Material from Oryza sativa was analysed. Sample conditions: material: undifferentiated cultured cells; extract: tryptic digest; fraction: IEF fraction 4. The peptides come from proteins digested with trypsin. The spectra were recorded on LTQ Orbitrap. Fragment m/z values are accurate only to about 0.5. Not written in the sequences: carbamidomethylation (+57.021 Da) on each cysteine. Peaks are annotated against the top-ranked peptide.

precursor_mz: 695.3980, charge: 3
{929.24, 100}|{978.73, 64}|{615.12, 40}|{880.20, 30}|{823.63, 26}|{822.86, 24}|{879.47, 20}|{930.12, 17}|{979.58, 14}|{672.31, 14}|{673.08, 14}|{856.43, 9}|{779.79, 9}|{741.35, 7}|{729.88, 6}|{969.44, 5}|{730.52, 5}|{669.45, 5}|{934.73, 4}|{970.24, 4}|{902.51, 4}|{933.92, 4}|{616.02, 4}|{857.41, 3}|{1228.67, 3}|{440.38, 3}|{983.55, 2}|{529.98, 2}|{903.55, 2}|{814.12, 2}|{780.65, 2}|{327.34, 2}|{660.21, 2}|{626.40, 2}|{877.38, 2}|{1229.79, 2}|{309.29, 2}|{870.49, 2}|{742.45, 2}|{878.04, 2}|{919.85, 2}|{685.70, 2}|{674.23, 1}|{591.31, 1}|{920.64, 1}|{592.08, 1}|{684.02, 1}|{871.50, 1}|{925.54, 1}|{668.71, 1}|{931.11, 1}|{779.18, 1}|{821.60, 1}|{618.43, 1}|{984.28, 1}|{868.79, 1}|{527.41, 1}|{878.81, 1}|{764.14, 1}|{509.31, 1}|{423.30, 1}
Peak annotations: 902.51: y10; 529.98: y11++ +R; 1228.67: y13 +GI; 615.12: y13++; 672.31: y14++ +D; 729.88: y15++ +D; 779.79: y16++ +V; 822.86: y17++ +S; 879.47: y18++ +I; 929.24: y19++ +V; 978.73: y20++ +V; 327.34: b3 +KVV; 440.38: b4 +I; 626.40: b6 +SV; 741.35: b7 +D; 856.43: b8 +D; 877.38: b18++; 933.92: b19++ +L; 309.29: b3-H2O; 742.45: b7 iso1; 857.41: b8 iso1; 903.55: y10 iso1; 1229.79: y13 iso1
Leading candidate: KVVISVDDGIRPGTTASGLAK
Estimated confidence: 0.99
Modifications: none | Chemical formula: C90H158N26O30 | Precursor error: +4.1 ppm | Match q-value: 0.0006 | Measured neutral mass: 2083.172 Da